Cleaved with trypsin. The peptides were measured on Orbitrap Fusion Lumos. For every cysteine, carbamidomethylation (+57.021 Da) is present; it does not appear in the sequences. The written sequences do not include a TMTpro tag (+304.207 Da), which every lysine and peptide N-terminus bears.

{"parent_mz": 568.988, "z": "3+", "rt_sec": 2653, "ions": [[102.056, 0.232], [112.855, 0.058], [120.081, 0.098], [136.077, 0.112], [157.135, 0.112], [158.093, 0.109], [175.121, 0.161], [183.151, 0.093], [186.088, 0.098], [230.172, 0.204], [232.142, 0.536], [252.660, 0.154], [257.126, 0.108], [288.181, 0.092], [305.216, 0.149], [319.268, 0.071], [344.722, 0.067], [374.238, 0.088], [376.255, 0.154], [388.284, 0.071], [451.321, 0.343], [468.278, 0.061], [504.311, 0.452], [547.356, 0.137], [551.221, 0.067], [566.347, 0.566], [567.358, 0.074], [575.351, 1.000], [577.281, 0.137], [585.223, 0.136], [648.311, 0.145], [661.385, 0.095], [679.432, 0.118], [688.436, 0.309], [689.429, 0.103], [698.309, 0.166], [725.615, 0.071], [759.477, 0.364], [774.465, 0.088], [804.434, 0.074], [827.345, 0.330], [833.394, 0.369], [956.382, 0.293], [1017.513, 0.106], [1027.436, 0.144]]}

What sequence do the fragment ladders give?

The precursor sits at m/z 568.988 with charge 3+, so the neutral mass is 1703.942 Da.

y series | from C-terminus | start H2O + H+ (19.018):
y1 175.121: +156.103 = R
y2 232.142: +57.021 = G
y? 577.281: +345.139 = an unassigned stretch
y? 648.311: +71.030 = A
y? 833.394: +185.083 = a gap, perhaps A + N, or G + Q
y? 1017.513: +184.119 = a gap, perhaps A + L/I
MH+ - last y ion: 687.44 = an unassigned stretch

We read the b series from the N-terminus, starting from a proton (1.007):
b1 376.255: +375.248 = A with the terminal +304.21
b2 504.311: +128.056 = Q
b3 575.351: +71.040 = A
b4 688.436: +113.085 = L/I
b5 759.477: +71.041 = A

The complement of y 833.394 lies 113.09 from b 759.477: L/I

These singly charged ions give only part of the sequence: AQALAL[185.083 Da]A[345.139 Da]GR. Any L could be I.

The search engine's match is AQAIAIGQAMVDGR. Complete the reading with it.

The gap of 185.083 is GQ, calculated 185.080.
The gap of 345.139 is MVD, calculated 345.136.
The whole peptide comes to 1703.931 Da, against 1703.942 measured.

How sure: confident, 99%
Fragment ions: 158.093 = y1-NH3, 175.121 = y1, 186.088 = GQ internal, 232.142 = y2, 257.126 = GQA internal, 305.216 = tag ion, 376.255 = b1, 504.311 = b2, 547.356 = a3, 575.351 = b3, 577.281 = y5, 648.311 = y6, 688.436 = b4, 759.477 = b5, 833.394 = y8, 1017.513 = y10